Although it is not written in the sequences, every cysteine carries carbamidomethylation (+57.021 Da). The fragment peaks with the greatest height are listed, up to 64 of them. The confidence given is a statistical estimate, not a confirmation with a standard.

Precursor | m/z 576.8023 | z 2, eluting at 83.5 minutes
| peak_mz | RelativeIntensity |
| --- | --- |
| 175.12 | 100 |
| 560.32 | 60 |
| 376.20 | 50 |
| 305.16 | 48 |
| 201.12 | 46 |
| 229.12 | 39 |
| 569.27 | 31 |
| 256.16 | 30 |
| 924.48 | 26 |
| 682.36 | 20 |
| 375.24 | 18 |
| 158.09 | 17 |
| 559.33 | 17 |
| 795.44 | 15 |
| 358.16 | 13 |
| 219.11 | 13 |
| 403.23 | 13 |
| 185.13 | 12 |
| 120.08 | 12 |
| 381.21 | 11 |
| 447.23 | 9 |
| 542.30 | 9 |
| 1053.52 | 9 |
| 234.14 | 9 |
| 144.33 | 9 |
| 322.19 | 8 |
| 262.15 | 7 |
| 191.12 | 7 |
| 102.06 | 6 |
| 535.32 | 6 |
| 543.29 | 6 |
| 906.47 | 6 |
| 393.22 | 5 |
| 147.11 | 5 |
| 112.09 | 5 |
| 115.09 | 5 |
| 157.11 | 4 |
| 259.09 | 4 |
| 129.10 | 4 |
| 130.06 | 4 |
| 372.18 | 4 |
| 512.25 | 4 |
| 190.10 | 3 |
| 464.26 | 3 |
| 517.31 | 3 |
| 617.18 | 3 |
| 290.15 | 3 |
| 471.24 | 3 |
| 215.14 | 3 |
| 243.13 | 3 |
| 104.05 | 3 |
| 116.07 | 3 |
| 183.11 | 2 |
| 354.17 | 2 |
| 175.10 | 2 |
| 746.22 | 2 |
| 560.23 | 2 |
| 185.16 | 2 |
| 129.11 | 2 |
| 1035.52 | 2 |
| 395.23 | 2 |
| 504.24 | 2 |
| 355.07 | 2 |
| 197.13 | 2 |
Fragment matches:
| m/z | ion |
|---|---|
| 147.11 | y1 |
| 234.14 | y2 |
| 381.21 | y3 |
| 512.25 | y4 |
| 569.27 | y5 |
| 682.36 | y6 |
| 795.44 | y7 |
| 924.48 | y8 |
| 1053.52 | y9 |
| 229.12 | b2 |
| 358.16 | b3 |
| 471.24 | b4 |
| 129.10 | y1-H2O |
| 906.47 | y8-H2O |
| 1035.52 | y9-H2O |
| 201.12 | a2 |
| 354.17 | internal-EEL-H2O |
| 372.18 | internal-EEL |
| 102.06 | imm. E |
| 104.05 | imm. M |
| 120.08 | imm. F |
Peptide call: VEELLGMFSK
Conf.: 99%
Modified residues: none | Formula: C52H85N11O16S | Monoisotopic mass: 1151.5896 Da | Mass error: +0.3 ppm | Bonds covered: 9 of 9 | Neutral mass: 1151.590 Da

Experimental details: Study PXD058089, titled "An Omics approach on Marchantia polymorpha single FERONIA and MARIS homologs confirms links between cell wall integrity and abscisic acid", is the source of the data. This sample is of Marchantia polymorpha origin. Conditions of this sample: run type: fraction series; material: thallus with rhizoids; pooled conditions: Tak-1, Tak-2, Mpfer-1, Mpmri-1; extract: strong cation exchange fractionation; fraction: SCX fraction 6. Digestion enzyme: trypsin. Measured on Q Exactive Plus (HCD).